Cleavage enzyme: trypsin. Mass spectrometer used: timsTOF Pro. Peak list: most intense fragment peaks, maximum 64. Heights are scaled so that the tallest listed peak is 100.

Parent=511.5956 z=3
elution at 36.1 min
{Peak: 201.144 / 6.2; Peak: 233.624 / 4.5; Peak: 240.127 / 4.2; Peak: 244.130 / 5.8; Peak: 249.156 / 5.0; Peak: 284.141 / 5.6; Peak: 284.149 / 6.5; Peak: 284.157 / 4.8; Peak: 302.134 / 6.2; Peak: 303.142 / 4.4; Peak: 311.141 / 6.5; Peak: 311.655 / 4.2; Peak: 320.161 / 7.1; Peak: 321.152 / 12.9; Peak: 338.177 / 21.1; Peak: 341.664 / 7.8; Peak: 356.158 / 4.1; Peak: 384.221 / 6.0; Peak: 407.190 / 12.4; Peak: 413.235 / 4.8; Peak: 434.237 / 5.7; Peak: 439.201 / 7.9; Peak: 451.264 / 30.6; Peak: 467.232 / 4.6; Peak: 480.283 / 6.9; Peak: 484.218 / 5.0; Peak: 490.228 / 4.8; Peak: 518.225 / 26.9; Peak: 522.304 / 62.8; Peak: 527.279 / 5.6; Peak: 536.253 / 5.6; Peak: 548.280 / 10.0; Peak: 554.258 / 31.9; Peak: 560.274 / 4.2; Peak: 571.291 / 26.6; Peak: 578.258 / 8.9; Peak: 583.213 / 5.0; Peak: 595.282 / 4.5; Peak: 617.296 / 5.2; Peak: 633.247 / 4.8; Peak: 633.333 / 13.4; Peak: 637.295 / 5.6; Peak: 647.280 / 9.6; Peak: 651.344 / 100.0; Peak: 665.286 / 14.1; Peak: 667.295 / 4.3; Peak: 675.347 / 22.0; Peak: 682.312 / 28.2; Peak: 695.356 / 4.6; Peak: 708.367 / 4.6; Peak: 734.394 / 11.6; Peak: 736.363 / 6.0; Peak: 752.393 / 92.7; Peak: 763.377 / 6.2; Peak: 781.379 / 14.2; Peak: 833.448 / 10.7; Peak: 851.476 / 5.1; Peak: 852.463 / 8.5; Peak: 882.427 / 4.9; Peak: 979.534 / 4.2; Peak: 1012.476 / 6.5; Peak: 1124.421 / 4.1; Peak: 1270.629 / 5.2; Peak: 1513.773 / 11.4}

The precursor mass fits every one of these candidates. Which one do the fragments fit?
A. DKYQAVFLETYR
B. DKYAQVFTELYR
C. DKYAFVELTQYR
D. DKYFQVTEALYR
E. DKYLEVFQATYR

Choice D (DKYFQVTEALYR). b and y ions matched to peaks: 3 for A, 4 for B, 5 for C, 14 for D and 3 for E.

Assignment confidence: high
Peak identities:
| m/z | ion |
|---|---|
| 338.177 | y2+ |
| 451.264 | y3+ |
| 522.304 | y4+ |
| 651.344 | y5+ |
| 752.393 | y6+ |
| 851.476 | y7+ |
| 979.534 | y8+ |
| 244.130 | b2+ |
| 407.190 | b3+ |
| 554.258 | b4+ |
| 682.312 | b5+ |
| 341.664 | b5++ |
| 781.379 | b6+ |
| 882.427 | b7+ |
| 321.152 | y2-NH3+ |
| 434.237 | y3-NH3+ |
| 633.333 | y5-H2O+ |
| 734.394 | y6-H2O+ |
| 833.448 | y7-H2O+ |
| 536.253 | b4-H2O+ |
| 665.286 | b5-NH3+ |
| 763.377 | b6-H2O+ |
| 302.134 | TEA internal |